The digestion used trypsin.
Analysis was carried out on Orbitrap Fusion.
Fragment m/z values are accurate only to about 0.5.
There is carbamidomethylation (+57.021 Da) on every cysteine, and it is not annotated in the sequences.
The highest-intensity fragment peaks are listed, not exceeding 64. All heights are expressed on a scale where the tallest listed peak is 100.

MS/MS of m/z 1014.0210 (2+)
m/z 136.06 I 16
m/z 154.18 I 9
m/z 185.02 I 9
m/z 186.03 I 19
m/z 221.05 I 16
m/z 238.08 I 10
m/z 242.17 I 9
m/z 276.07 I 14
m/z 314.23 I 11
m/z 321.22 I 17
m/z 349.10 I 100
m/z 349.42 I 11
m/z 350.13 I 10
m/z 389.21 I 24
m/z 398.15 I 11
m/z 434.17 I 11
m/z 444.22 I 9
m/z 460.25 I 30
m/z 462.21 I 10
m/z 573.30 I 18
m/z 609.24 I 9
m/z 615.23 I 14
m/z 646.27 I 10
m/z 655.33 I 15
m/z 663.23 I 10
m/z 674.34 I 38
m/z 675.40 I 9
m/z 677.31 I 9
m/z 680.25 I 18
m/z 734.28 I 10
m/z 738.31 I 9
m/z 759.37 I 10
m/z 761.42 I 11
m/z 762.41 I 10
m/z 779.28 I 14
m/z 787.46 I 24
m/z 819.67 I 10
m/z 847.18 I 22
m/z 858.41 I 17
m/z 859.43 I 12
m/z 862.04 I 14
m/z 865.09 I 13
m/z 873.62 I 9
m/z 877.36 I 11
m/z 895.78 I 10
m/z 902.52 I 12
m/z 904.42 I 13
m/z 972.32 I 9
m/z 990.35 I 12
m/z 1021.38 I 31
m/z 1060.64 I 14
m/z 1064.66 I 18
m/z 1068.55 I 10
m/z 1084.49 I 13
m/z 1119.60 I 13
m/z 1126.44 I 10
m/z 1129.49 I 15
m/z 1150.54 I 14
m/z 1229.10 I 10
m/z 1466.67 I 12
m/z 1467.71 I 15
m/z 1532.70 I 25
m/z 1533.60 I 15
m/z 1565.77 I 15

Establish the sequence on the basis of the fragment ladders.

Precursor neutral mass is 2026.027 Da (m/z 1014.0210, charge state 2+).

y ladder, starting at 19.018 for water plus a proton, read from the C-terminus:
y2 276.07: +257.05 = maybe A + W, or C(+57.02) + P, or E + K/Q, or R + T; order not shown
y3 389.21: +113.14 = L/I
y4 460.25: +71.04 = A
y5 573.30: +113.05 = L/I
y6 674.34: +101.04 = T
y7 787.46: +113.12 = L/I
y8 858.41: +70.95 = A
y9 1021.38: +162.97 = Y
y10 1150.54: +129.16 = E
y? 1466.67: +316.13 = maybe C(+57.02) + R; order not shown
y? 1565.77: +99.10 = V
Between the last y ion and the whole peptide (MH+): 461.26 = an unread stretch

b series read N-terminus first; origin at a proton (1.007):
b2 221.05: +220.04 = maybe G + Y; order not shown
b3 349.10: +128.05 = K/Q
b4 462.21: +113.11 = L/I
b? 877.36: +415.15 = an unread stretch

Sequence with mass gaps: [gap 220.04](K/Q)LV[gap 316.13]EYALTLAL[gap 257.05]. Any L could be I.

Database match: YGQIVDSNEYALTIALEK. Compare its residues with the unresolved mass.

YG weighs 220.085, for the gap of 220.04.
DSN weighs 316.102, for the gap of 316.13.
EK weighs 257.138, for the gap of 257.05.
Peptide mass: 2026.026 Da (calculated).

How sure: 0.99
Interpreted peaks: 276.07 y2, 389.21 y3, 460.25 y4, 573.30 y5, 674.34 y6, 787.46 y7, 858.41 y8, 1021.38 y9, 1150.54 y10, 1466.67 y13, 1565.77 y14, 221.05 b2, 349.10 b3, 462.21 b4, 877.36 b8, 444.22 b4-18, 321.22 a3, 434.17 a4, 675.40 y6 isotope